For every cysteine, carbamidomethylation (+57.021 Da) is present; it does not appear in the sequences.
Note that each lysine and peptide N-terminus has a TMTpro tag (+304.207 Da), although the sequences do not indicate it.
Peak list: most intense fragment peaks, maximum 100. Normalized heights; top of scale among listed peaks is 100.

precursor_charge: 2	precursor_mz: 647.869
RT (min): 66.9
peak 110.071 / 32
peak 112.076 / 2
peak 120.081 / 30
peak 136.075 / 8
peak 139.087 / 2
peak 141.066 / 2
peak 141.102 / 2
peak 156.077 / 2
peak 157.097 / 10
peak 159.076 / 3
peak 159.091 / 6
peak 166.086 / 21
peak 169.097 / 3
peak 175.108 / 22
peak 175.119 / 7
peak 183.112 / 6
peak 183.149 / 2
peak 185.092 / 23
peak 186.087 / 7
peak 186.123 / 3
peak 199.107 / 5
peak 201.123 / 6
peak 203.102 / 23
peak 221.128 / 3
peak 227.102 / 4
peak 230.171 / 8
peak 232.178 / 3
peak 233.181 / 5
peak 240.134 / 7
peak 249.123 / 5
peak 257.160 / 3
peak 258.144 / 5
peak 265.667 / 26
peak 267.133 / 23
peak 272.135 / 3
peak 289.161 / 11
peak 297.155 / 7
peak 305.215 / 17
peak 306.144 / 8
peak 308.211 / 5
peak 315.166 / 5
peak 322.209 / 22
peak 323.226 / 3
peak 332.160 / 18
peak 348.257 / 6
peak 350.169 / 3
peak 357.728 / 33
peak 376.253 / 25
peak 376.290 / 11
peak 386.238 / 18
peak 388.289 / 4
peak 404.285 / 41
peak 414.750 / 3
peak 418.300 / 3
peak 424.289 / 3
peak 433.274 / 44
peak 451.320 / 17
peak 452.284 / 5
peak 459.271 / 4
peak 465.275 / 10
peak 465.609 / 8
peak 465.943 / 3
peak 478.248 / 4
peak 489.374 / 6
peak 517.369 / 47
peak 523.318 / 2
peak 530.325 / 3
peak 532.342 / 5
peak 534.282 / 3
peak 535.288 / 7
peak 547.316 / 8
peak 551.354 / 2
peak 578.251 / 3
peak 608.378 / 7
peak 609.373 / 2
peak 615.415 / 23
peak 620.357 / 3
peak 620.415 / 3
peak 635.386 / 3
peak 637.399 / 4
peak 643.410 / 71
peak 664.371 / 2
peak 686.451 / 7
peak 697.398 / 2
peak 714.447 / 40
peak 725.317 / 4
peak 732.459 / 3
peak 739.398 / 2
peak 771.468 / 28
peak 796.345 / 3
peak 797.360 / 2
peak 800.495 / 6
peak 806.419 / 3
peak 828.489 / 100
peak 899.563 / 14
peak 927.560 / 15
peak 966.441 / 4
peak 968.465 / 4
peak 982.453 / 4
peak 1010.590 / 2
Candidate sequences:
  AGPLAGGVTTF, 99%
Modifications: only the fixed ones
Calculated monoisotopic mass: 1293.7253 Da
Share of listed intensity explained: 45%
Source protein: Proto-oncogene tyrosine-protein kinase Src (SRC, P12931)
Location: 79-89
Protein's organism: Homo sapiens
Observed mass: 1293.723 Da
Specificity: one end was not made by the enzyme
Ion assignments: 120.081 -> imm(F), 166.086 -> y1, 186.087 -> int AGG, 240.134 -> int GVT-18, 249.123 -> y2-18, 258.144 -> int GVT, 267.133 -> y2, 305.215 -> intact tag, 315.166 -> int GGVT, 348.257 -> a1, 350.169 -> y3-18, 376.253 -> b1, 433.274 -> b2, 530.325 -> b3, 615.415 -> a4, 643.410 -> b4, 686.451 -> a5, 714.447 -> b5, 771.468 -> b6, 800.495 -> a7, 828.489 -> b7, 899.563 -> a8, 927.560 -> b8, 1010.590 -> b9-18

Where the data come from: The biological material was derived from Homo sapiens. Sample conditions: material: cells. The digest was prepared with trypsin. Peptide fragmentation: HCD.